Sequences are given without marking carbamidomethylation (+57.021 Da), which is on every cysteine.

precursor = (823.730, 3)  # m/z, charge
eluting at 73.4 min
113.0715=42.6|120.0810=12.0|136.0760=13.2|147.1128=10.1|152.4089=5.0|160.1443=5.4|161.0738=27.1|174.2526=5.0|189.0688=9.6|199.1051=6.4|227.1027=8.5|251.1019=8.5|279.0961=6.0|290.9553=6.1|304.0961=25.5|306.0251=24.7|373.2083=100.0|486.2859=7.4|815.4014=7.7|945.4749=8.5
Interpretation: GMDYLFSQHDLSFLDDVIPEK
Match probability: 0.90
Chemical formula: C112H165N25O36S; Monoisotopic mass: 2468.1570 Da; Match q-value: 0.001; From protein: Electrogenic sodium bicarbonate cotransporter 1 (SLC4A4, Q9Y6R1); Protein positions: 989-1009; Taxon: Homo sapiens
Interpreted peaks:
ion	m/z
imm F	120.0810
imm Y	136.0760
y(1)	147.1128
a(2)	161.0738
b(2)	189.0688
internal-PE	227.1027
internal-DY-CO	251.1019
internal-DY	279.0961
b(3)	304.0961
y(3)	373.2083
y(4)	486.2859
y(16) 2+	945.4749

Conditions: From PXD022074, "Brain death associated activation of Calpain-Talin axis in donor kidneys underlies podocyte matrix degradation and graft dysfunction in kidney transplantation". The biological source of the sample is Homo sapiens. Experimental condition: run type: fraction series; material: kidney cortex biopsy, pooled; fraction: gel slice 07. The peptides come from proteins digested with trypsin. Spectra were acquired on Q Exactive HF.